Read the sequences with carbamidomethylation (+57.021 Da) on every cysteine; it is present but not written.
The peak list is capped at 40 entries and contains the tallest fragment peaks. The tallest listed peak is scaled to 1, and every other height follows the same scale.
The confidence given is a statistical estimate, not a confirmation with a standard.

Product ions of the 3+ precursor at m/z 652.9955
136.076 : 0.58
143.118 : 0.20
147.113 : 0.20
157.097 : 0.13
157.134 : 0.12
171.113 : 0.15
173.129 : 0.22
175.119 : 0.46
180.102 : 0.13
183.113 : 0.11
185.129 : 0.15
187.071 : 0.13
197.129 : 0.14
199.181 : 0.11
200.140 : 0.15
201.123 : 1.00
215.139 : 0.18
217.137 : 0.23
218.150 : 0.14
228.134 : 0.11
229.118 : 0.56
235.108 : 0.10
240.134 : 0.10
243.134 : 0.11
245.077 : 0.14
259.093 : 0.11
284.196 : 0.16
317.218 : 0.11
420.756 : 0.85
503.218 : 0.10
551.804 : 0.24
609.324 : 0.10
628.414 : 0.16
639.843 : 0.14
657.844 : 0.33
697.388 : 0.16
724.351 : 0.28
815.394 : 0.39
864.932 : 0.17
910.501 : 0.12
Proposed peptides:
- DLVGEEPDFDPLRGLER | 90%
Elemental formula: C85H133N23O30; Theoretical neutral mass: 1955.9589 Da; Cleavages seen: 7 of 16; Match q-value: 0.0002; From protein: Membrane protein (VSAL_II1040, B6ESU6); Location: 256-272; Taxon: Aliivibrio salmonicida; Neutral mass: 1955.965 Da; Residues the ladder does not order: D1-L2, G4-E6, F9-D10, P11-E16
Fragment matches: 175.12 is y_1; 420.76 is y_7 2+; 551.80 is y_9 2+; 609.32 is y_10 2+; 657.84 is y_11 2+; 815.39 is y_14 2+; 864.93 is y_15 2+; 229.12 is b_2; 201.12 is a_2; 143.12 is int(GL-CO); 157.10 is int(VG); 171.11 is int(GL); 187.07 is int(GE); 215.14 is int(LE-CO); 243.13 is int(LE); 259.09 is int(EE)

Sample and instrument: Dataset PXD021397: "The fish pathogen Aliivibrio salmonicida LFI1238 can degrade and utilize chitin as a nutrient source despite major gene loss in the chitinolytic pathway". Source organism: Aliivibrio salmonicida LFI1238. Recorded for this sample: strain: LFI1238; medium: minimal medium with 1% beta-chitin as sole carbon source; time: mid-exponential phase. Proteolysis was carried out with trypsin. The measurements used Q Exactive as the mass spectrometer and HCD for fragmentation.